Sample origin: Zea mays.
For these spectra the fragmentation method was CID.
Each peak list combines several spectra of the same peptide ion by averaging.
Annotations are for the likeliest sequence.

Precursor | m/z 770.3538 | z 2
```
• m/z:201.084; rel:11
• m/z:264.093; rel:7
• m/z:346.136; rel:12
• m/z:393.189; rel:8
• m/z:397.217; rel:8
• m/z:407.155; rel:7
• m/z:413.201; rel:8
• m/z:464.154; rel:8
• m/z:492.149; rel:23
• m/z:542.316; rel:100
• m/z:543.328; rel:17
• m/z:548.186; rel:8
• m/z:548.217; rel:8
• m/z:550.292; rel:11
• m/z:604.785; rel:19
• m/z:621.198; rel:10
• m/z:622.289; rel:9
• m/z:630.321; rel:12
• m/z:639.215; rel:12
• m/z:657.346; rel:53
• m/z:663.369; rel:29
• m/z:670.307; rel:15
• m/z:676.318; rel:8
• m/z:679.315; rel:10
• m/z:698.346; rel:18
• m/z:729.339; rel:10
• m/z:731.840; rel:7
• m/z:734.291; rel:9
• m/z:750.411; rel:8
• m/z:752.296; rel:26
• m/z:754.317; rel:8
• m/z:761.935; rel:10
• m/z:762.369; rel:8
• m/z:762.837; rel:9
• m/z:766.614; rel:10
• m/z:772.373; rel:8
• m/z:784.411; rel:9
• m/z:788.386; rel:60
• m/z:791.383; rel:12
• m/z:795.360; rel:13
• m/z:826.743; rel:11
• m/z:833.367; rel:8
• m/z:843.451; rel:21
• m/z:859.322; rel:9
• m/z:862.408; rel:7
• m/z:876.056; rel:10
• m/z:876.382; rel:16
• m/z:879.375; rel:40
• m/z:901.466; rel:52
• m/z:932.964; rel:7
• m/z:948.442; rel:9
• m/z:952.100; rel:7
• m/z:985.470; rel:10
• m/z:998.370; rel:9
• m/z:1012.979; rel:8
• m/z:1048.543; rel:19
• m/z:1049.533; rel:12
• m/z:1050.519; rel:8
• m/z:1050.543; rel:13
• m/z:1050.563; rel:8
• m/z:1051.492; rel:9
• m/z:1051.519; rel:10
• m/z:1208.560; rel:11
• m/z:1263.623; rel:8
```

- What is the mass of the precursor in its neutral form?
  Mass (neutral) 1538.693 Da, computed as (m/z − 1.00728) × 2.

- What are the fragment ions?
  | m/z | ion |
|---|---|
| 542.316 | y(5) |
| 657.346 | y(6) +D |
| 788.386 | y(7) +M |
| 901.466 | y(8) +L |
| 1048.543 | y(9) +F |
| 1208.560 | y(10) +C(+57.02) |
| 604.785 | y(10)²⁺ |
| 670.307 | y(11)²⁺ +M |
| 201.084 | b(2) +EA |
| 492.149 | b(4) +MC(+57.02) |
| 639.215 | b(5) +F |
| 752.296 | b(6) +L |
| 998.370 | b(8) +MD |
| 621.198 | b(5)-H2O |
| 734.291 | b(6)-H2O |
| 464.154 | a(4) |
| 543.328 | y(5) 13C |
| 1049.533 | y(9) 13C |
| 1050.519 | y(9) 13C2 |
| 1050.543 | y(9) 13C2 |

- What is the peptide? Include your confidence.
  EAMC(+57.02)FLMDPQLGK
Estimated confidence: 99%

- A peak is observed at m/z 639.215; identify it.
  Assignment for m/z 639.215: b(5), i.e. the first 5 residues (EAMCF), charge 1+.

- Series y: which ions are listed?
  y5, y6, y7, y8, y9, y10 and y11.

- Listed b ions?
  b2, b4, b5, b6 and b8.